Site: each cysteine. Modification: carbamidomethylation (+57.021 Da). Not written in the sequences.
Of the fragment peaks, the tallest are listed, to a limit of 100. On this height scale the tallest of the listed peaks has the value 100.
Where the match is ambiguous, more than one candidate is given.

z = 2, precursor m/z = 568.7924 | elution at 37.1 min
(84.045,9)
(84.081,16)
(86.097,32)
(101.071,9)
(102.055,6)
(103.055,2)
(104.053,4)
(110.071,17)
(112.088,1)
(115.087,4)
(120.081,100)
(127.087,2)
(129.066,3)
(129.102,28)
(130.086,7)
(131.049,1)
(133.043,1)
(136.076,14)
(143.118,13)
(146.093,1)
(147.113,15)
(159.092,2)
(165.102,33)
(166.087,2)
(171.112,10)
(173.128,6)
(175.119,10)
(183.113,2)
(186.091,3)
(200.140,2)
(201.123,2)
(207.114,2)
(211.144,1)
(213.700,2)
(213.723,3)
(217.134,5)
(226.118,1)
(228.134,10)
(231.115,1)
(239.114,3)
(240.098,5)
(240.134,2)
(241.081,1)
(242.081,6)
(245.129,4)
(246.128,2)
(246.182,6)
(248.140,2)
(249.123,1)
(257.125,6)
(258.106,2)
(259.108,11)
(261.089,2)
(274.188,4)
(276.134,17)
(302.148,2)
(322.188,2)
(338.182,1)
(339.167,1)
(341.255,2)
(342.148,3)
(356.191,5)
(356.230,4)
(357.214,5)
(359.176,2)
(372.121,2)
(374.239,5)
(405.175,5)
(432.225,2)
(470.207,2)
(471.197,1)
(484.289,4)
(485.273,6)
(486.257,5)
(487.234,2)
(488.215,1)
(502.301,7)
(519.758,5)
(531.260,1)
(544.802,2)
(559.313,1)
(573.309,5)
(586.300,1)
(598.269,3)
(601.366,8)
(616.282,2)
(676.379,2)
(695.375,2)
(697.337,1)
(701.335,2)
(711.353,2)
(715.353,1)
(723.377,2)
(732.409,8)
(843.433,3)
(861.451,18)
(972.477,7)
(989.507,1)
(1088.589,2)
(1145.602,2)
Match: FQEMVQQVK, high
Modified residues: none
Backbone bonds with an ion: 8 of 8
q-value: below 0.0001
From protein: T-complex protein 1 subunit epsilon (DPMN_078867, A0A9D3YRZ6)
Species: Dreissena polymorpha
Neutral mass: 1135.570 Da
Residues the ladder does not order: none
Peak labels: y1 (147.113); y2 (246.182); y3 (374.239); y4 (502.301); y5 (601.366); y6 (732.409); y7 (861.451); y8 (989.507); b2 (276.134); b3 (405.175); y1-H2O (129.102); y1-NH3 (130.086); y3-H2O (356.230); y3-NH3 (357.214); y4-H2O (484.289); y4-NH3 (485.273); y7-H2O (843.433); y8-H2O++ (486.257); b2-NH3 (259.108); a2 (248.140); internal VQQ (356.191); internal MVQ (359.176); internal MVQQ (487.234); internal QEMV (488.215); imm(E-H2O) (84.045); imm(K-NH3) (84.081); imm(Q) (101.071); imm(E) (102.055); imm(M) (104.053); imm(F) (120.081)

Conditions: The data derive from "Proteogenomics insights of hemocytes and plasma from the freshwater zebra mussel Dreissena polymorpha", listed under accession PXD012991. Organism(s): Dreissena polymorpha. The proteins were cleaved with trypsin. Measured on Q Exactive.